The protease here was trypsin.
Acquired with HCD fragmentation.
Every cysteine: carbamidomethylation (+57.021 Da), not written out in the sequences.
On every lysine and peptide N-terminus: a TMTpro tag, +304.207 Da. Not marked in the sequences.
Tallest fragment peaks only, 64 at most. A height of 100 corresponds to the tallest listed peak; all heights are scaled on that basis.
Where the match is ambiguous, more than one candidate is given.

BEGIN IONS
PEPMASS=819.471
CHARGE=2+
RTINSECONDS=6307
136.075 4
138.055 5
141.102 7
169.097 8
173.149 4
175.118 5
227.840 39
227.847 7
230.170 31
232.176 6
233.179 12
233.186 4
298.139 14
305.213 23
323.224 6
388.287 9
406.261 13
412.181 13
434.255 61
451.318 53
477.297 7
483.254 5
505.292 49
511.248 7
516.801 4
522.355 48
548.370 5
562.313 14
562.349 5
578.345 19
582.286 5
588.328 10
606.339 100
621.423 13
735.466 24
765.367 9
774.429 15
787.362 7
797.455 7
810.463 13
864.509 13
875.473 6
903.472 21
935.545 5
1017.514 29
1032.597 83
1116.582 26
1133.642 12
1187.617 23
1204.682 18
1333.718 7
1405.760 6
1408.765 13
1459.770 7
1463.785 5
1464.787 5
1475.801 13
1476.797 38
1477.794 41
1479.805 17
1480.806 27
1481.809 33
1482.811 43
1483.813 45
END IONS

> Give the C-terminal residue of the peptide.
K (lysine).

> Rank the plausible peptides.
EATPAENVAK (confident)

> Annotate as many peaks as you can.
int(PA-CO): 141.102
int(PA): 169.097
int(PAE): 298.139
intact tag: 305.213
a1: 406.261
int(PAEN): 412.181
b1: 434.255
y1: 451.318
a2: 477.297
b2: 505.292
int(PAENV): 511.248
y7++: 516.801
y2: 522.355
a3: 578.345
int(PAENVA): 582.286
b3-H2O: 588.328
b3: 606.339
y3: 621.423
y4: 735.466
b5: 774.429
parent-H2O++: 810.463
y5: 864.509
a6: 875.473
b6: 903.472
y6: 935.545
b7: 1017.514
y7: 1032.597
b8: 1116.582
y8: 1133.642
b9: 1187.617
y9: 1204.682

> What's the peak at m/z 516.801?
The ion y7++ gives the peak at m/z 516.801; it corresponds to the last 7 residues (PAENVAK), charge 2+.